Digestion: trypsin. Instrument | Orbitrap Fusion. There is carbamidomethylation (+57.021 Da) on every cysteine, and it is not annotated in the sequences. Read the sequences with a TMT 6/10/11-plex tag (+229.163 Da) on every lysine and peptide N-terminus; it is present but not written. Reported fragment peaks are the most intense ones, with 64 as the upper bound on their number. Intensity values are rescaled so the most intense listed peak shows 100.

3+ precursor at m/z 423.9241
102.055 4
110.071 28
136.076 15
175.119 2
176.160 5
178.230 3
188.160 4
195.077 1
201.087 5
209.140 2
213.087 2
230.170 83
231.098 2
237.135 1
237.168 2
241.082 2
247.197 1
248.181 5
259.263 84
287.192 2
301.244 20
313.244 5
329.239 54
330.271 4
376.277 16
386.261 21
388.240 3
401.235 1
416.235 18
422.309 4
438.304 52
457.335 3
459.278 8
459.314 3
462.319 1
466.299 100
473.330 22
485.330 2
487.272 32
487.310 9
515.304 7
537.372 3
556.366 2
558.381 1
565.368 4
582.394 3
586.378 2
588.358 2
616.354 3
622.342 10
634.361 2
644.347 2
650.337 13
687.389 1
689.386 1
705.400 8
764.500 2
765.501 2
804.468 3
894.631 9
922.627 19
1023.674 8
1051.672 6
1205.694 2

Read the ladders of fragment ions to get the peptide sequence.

The precursor is at m/z 423.9241, its charge is 3+, and its neutral mass is 1268.750 Da.

For the b series, read from the N-terminus and start from a proton (1.007):
b1 329.239: +328.232 = V with the terminal +229.16
b2 466.299: +137.060 = H
b3 565.368: +99.069 = V
b4 922.627: +357.259 = K(+229.16)
b5 1051.672: +129.045 = E
Subtracting water and the last b ion from MH+: 200.08 = possibly A + E (order not shown)

The steps fix VHVKE[200.08 Da], where a mass stands for residues that they leave open.

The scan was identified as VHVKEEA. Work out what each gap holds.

200.08 Da is EA, whose residues add up to 200.080.
Total: 1268.749 Da calculated, 1268.750 Da from the precursor.

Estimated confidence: very high
Peak labels:
* 705.40 = y4
* 804.47 = y5
* 329.24 = b1
* 466.30 = b2
* 565.37 = b3
* 922.63 = b4
* 1051.67 = b5
* 201.09 = y2-H2O
* 687.39 = y4-H2O
* 301.24 = a1
* 438.30 = a2
* 537.37 = a3
* 894.63 = a4
* 1023.67 = a5
* 209.14 = internal HV-CO
* 237.14 = internal HV
* 457.34 = internal VK
* 459.31 = internal KE-CO
* 487.31 = internal KE
* 586.38 = internal VKE
* 616.35 = internal KEE
* 102.06 = imm E
* 110.07 = imm H
* 230.17 = cleaved tag